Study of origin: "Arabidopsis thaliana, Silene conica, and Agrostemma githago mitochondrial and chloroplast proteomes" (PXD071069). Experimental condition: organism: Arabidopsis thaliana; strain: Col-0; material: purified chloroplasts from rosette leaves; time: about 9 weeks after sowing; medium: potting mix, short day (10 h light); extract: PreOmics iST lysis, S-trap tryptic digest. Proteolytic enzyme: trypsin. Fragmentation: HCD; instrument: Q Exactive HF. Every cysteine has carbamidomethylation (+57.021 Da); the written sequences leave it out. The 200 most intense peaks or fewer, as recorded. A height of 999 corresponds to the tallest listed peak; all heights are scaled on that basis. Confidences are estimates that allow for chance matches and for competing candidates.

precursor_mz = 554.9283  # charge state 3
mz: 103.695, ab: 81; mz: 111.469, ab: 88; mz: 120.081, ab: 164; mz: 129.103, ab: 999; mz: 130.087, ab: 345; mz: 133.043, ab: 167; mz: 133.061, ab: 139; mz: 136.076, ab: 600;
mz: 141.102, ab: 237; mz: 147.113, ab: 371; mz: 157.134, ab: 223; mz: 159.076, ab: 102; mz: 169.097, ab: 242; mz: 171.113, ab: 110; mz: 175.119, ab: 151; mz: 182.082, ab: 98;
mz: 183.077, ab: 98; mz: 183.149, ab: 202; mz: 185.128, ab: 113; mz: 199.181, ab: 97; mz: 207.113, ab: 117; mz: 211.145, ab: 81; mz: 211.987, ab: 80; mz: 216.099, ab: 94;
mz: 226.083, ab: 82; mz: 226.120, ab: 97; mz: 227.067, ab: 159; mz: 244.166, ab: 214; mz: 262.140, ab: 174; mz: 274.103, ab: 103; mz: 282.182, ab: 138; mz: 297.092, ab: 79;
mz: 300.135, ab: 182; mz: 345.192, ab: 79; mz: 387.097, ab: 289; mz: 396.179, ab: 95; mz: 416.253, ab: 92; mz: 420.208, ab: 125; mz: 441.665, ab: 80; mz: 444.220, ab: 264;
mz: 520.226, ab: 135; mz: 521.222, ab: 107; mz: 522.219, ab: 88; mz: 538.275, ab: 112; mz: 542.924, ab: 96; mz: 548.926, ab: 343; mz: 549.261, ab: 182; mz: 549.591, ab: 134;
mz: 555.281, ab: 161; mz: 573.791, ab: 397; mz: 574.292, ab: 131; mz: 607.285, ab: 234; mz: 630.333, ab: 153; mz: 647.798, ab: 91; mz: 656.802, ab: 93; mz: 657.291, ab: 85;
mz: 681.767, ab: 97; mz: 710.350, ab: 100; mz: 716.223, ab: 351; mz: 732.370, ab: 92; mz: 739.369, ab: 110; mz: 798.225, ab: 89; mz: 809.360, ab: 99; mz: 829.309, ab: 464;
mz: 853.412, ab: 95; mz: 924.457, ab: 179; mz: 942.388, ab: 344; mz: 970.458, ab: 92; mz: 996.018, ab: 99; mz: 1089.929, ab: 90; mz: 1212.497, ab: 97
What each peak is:
147.113  y1 +K
262.140  y2 +D
420.208  y4 +SA
538.275  y10^2
573.791  y11^2 +A
630.333  y12^2 +L
710.350  y13^2 +C
129.103  y1-H2O
130.087  y1-NH3
226.083  b2-H2O
227.067  b2-NH3
387.097  b3-NH3
521.222  b9-H2O^2
656.802  b12-H2O^2
657.291  b12-NH3^2
216.099  a2
548.926  prec-H2O^3
274.103  SAD internal
133.043  imm(C(cam))
549.261  prec-H2O^3 isotope
549.591  prec-H2O^3 2nd isotope
574.292  y11^2 isotope
Assignment: QDCLAAREDLASADK (99%)
Elemental formula: C66H111N21O27S
Calculated monoisotopic mass: 1661.7679 Da
Precursor error: -2.9 ppm
Matched intensity: 39%
Cleavages seen: 7 of 14
Order not fixed by the main ion series: Q1-D2, A6-A11, S12-A13